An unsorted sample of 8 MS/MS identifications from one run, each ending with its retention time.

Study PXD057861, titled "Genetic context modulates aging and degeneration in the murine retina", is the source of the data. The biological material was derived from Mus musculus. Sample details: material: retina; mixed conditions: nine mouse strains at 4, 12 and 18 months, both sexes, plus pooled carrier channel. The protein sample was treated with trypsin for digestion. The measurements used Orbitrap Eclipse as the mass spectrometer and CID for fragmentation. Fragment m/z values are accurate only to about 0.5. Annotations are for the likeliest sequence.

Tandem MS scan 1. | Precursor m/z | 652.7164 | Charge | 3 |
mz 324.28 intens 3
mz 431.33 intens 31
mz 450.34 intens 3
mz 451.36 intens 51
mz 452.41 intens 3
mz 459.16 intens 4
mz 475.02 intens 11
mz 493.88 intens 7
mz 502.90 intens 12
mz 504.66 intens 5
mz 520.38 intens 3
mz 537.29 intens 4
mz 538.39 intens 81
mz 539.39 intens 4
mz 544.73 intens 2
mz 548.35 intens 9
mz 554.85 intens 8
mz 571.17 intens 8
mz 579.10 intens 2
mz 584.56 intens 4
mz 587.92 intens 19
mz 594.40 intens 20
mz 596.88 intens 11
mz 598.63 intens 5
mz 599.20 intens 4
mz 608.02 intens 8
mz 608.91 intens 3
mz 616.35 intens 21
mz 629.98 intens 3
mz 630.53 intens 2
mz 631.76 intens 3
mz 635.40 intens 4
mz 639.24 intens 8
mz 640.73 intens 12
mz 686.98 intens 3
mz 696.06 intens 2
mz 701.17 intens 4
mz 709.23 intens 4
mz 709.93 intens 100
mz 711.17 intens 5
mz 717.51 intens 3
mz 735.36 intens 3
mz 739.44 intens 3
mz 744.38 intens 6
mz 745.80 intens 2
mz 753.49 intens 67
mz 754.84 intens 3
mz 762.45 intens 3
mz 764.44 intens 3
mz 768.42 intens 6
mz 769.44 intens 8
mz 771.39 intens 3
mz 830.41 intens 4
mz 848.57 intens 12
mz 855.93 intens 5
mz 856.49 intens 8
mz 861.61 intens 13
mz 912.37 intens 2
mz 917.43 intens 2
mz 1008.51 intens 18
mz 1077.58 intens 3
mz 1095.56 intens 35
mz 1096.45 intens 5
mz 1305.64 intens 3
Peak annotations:
mz,ion
431.33,y5²⁺
451.36,y1
452.41,y1 M+1
475.02,y6²⁺
520.38,y2-H2O
538.39,y2
548.35,b7²⁺
554.85,y7²⁺
587.92,b8-H2O²⁺
596.88,b8²⁺
709.93,b10²⁺
717.51,b4-H2O
735.36,b4
753.49,b11²⁺
848.57,b5
861.61,y5
1008.51,b6
1077.58,b7-H2O
1095.56,b7
1096.45,b7 M+1
Candidate: (tmtpro)-ELTSIC(cam)SPIISK(tmtpro) (confident, 99%)
tR = 93.7 min

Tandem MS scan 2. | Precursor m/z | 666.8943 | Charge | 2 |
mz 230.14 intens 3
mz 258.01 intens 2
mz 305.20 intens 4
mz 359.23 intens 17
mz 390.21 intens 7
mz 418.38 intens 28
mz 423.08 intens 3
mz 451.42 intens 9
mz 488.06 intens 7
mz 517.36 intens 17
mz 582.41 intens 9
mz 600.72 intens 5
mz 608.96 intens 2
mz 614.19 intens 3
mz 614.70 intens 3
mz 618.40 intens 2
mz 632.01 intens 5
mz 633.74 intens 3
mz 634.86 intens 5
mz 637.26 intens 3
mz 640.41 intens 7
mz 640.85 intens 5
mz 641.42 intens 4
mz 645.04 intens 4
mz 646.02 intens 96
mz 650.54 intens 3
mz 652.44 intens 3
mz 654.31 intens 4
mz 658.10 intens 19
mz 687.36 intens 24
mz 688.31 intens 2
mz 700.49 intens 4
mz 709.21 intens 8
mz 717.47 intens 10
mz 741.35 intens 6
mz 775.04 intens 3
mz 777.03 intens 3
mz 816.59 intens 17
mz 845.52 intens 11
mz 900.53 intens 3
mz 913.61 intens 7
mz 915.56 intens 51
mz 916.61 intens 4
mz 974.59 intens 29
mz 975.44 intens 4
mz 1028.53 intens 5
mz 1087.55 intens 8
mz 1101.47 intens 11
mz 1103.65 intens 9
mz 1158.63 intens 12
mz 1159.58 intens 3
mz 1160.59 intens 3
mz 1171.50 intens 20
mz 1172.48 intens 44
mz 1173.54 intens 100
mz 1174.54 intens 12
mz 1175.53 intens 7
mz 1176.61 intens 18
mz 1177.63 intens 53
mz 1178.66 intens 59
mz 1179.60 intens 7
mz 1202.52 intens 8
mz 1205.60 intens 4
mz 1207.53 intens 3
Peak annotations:
mz,ion
359.23,y3
390.21,a1
418.38,b1
517.36,b2
618.40,a3
658.10,prec-H2O²⁺
687.36,y6
688.31,y6 M+1
717.47,b4
816.59,y7
845.52,b5
915.56,y8
916.61,y8 M+1
974.59,b6
975.44,b6 M+1
1087.55,b7
1158.63,b8
1159.58,b8 M+1
Candidate: (tmtpro)-LVEAQELAR (confident, 99%)
tR = 67.5 min

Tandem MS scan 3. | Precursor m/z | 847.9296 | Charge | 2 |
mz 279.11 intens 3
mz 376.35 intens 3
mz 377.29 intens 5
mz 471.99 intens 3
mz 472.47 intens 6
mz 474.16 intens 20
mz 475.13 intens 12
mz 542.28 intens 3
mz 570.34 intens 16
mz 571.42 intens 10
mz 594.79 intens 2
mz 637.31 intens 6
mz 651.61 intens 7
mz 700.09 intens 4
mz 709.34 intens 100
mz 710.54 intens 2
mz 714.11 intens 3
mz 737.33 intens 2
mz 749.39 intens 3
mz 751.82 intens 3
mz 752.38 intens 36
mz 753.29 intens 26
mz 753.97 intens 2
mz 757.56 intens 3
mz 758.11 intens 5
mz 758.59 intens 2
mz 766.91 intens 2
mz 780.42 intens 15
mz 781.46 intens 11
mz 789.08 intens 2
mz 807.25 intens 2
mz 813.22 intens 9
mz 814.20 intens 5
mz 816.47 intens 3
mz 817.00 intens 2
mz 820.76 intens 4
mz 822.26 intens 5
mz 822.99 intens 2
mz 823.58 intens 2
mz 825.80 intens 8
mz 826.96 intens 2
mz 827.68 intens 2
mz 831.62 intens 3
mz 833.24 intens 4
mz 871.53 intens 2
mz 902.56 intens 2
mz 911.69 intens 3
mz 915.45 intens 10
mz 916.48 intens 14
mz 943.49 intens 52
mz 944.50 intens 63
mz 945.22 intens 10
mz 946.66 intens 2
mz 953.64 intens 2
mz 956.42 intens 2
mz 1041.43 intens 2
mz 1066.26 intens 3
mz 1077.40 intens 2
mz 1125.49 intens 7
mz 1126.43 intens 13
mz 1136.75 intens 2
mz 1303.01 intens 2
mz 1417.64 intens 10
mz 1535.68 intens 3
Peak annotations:
mz,ion
279.11,y2
376.35,b1
542.28,a3
570.34,b3
637.31,y5-H2O
709.34,b10²⁺
752.38,y6
780.42,b5
915.45,y7
943.49,b6
1125.49,y9
Candidate: (tmtpro)-AGHPLYPFNDPY (confident, 99%)
tR = 85.8 min

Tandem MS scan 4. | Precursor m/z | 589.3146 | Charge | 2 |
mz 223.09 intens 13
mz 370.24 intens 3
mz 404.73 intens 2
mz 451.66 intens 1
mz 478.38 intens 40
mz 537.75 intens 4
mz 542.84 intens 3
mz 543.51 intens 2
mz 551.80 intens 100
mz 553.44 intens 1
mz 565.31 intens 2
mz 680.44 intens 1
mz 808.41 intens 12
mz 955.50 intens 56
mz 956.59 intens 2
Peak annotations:
mz,ion
223.09,y2
370.24,y3
565.31,b2
680.44,b3
808.41,b4
955.50,b5
956.59,b5 M+1
Candidate: (tmtpro)-LFDQFFG (confident, 99%)
tR = 142.6 min

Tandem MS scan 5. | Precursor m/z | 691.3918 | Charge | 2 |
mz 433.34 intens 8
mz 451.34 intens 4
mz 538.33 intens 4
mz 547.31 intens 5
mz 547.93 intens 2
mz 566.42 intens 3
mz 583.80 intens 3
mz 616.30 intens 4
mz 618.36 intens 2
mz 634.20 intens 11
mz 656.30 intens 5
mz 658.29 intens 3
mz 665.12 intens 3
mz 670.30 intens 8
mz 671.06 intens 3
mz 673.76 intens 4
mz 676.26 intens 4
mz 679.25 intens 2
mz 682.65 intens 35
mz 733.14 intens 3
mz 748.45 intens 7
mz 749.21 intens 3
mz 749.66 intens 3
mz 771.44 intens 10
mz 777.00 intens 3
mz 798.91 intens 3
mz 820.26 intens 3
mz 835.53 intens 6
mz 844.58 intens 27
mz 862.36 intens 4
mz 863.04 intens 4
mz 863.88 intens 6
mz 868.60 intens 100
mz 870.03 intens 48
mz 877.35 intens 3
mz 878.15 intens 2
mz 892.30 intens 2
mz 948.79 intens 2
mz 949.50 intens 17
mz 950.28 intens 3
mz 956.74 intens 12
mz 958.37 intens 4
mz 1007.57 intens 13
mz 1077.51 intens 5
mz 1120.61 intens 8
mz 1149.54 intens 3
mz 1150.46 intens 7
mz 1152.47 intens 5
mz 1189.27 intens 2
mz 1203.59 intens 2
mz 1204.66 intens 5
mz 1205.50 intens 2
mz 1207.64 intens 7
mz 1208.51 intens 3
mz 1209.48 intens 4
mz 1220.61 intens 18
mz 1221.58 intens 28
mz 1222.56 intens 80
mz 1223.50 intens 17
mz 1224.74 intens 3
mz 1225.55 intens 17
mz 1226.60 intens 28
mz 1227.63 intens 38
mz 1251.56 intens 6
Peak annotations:
mz,ion
433.34,b1
538.33,y4
547.31,b2
616.30,b3-H2O
682.65,prec-H2O²⁺
748.45,y6
835.53,y7
844.58,b5
949.50,y8
1007.57,b6
1120.61,b7
1207.64,b8
1208.51,b8 M+1
Candidate: (tmtpro)-QNSPIYISR (confident, 99%)
tR = 54.1 min

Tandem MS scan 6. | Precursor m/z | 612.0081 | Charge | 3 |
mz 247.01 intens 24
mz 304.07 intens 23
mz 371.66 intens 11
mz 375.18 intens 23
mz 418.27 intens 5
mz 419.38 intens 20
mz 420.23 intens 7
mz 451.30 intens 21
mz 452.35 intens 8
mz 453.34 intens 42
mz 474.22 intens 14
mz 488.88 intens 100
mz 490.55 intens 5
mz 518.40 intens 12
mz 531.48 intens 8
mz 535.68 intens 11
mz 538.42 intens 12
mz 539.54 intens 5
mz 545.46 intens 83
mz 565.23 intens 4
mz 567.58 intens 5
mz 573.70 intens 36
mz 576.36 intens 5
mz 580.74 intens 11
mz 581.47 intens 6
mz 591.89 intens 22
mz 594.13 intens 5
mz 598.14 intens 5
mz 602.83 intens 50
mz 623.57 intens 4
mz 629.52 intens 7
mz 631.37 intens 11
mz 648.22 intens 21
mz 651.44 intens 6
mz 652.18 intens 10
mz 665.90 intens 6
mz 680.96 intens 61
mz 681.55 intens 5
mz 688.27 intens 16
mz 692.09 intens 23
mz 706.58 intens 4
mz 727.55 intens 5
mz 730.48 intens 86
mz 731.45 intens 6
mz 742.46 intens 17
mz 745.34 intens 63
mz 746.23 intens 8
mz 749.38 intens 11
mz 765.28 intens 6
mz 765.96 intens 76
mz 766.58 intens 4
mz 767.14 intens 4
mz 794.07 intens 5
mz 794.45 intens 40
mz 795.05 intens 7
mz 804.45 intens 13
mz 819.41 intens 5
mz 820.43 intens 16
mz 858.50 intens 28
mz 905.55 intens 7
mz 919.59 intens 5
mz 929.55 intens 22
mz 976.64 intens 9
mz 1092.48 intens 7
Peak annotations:
mz,ion
247.01,y2
304.07,y3
375.18,y4
418.27,b1
453.34,b5²⁺
474.22,y5
488.88,b6²⁺
545.46,b7²⁺
573.70,b8²⁺
629.52,b3
631.37,b9²⁺
680.96,b10²⁺
688.27,y7
730.48,b11²⁺
742.46,b4
745.34,y8
746.23,y8 M+1
765.96,b12²⁺
794.45,b13²⁺
858.50,y9
905.55,b5
929.55,y10
976.64,b6
1092.48,y11
Candidate: (tmtpro)-IPNIYAIGDVVAGPM (confident, 99%)
tR = 146.0 min

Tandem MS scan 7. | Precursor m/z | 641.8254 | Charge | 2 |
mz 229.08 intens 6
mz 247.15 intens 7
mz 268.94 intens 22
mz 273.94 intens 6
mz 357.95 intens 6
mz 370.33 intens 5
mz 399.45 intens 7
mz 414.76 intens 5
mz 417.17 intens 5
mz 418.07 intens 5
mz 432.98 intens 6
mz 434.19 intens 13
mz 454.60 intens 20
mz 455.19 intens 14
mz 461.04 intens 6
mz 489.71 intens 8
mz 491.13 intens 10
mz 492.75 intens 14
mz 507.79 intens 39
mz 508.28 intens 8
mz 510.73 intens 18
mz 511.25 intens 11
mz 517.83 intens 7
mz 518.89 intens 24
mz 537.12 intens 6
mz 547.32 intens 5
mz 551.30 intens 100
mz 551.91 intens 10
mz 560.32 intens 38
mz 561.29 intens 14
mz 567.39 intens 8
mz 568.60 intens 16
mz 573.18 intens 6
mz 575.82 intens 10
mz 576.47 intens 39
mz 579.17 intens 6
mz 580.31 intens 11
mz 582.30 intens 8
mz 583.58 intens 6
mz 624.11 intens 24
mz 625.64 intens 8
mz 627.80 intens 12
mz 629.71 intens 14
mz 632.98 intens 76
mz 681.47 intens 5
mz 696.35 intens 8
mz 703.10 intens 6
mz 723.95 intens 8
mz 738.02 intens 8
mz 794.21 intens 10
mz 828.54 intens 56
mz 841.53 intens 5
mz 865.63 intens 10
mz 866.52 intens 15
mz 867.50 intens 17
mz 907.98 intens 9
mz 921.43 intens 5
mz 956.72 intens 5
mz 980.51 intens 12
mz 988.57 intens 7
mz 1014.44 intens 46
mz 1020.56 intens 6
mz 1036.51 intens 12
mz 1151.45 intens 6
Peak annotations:
mz,ion
268.94,y2
455.19,y3
580.31,b3
632.98,prec-H2O²⁺
681.47,b4
828.54,b5
921.43,y7
1014.44,b6
Candidate: (tmtpro)-GAFTFWSY (confident, 98%)
tR = 132.7 min

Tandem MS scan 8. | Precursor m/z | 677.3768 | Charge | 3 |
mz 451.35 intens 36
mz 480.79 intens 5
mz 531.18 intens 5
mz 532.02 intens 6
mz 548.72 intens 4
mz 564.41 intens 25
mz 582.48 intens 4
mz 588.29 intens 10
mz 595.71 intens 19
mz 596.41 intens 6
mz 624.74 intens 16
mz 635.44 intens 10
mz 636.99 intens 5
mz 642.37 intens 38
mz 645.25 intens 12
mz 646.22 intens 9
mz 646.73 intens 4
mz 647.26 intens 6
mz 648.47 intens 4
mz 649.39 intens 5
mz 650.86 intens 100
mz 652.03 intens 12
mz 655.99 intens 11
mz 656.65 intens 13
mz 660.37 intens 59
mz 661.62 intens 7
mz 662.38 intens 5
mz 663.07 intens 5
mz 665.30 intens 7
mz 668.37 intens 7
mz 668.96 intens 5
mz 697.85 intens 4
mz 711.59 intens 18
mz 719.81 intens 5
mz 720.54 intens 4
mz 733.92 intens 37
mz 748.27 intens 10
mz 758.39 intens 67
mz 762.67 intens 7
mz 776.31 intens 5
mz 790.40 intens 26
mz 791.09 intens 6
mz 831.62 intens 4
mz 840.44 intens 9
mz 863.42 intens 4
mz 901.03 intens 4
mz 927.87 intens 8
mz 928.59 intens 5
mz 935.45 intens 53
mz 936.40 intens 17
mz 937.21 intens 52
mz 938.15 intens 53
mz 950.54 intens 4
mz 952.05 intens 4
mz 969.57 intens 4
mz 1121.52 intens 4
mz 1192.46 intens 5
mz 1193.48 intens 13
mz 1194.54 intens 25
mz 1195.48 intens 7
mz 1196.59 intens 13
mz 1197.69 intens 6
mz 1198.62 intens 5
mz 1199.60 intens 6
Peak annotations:
mz,ion
451.35,y1
480.79,b7²⁺
564.41,y2
595.71,b9²⁺
635.44,y9²⁺
660.37,b10²⁺
711.59,y3
733.92,b11²⁺
790.40,b12²⁺ or a5
840.44,y4
969.57,y5
Candidate: (tmtpro)-RDNAGAATEEFIK(tmtpro) (confident, 99%)
tR = 59.0 min